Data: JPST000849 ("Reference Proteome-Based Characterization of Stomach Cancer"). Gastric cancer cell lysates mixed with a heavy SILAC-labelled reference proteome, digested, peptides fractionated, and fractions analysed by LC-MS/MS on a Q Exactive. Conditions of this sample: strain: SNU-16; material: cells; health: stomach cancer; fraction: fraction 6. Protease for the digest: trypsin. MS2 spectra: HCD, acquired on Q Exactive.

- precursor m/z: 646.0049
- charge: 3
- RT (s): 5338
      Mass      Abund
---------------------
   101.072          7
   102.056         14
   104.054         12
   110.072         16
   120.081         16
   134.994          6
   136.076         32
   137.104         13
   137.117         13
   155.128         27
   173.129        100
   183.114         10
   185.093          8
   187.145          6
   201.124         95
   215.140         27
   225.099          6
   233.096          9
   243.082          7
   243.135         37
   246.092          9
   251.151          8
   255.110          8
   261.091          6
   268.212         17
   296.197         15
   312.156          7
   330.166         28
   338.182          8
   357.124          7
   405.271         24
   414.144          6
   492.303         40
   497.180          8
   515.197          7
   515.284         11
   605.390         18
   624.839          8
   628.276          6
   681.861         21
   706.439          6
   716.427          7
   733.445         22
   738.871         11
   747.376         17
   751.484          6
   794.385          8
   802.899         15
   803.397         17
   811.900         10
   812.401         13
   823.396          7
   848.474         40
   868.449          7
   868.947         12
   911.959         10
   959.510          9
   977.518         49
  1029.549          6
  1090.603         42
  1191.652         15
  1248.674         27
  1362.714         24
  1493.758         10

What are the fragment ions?
y1 (155.128), y2 (268.212), y3 (405.271), y4 (492.303), y5 (605.390), y6 (733.445), y7 (848.474), y8 (977.518), y9 (1090.603), y10 (1191.652), y11 (1248.674), y11++ (624.839), y12 (1362.714), y12++ (681.861), y13 (1493.758), y13++ (747.376), y14++ (811.900), y15++ (868.449), y16++ (911.959), b2 (201.124), y1-H2O (137.117), y6-NH3 (716.427), y8-H2O (959.510), y13-NH3++ (738.871), y14-H2O++ (802.899), y14-NH3++ (803.397), b2-H2O (183.114), b3-H2O (296.197), a2 (173.129), internal TL-CO (187.145), internal TL (215.140), internal SH (225.099), internal EM-CO (233.096), internal EM-H2O (243.082), internal IE (243.135), internal MN (246.092), internal HL (251.151), internal EM (261.091), internal SIE-H2O (312.156), internal SIE (330.166), internal LSH (338.182), imm(Q) (101.072), imm(E) (102.056), imm(M) (104.054), imm(H) (110.072), y14++ iso1 (812.401), y15++ iso1 (868.947)

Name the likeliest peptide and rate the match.
ISIEMNGTLEDQLSHLK[Label:13C(6)15N(2)]
ID confidence: 0.99

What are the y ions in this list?
y1, y2, y3, y4, y5, y6, y7, y8, y9, y10, y11, y12, y13, y14, y15 and y16.

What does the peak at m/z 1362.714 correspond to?
That's y12 at m/z 1362.714, in other words the last 12 residues (NGTLEDQLSHLK), charge 1+.

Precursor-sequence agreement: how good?
+3.4 ppm, based on a calculated m/z of 646.0027.

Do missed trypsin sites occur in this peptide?
None were missed.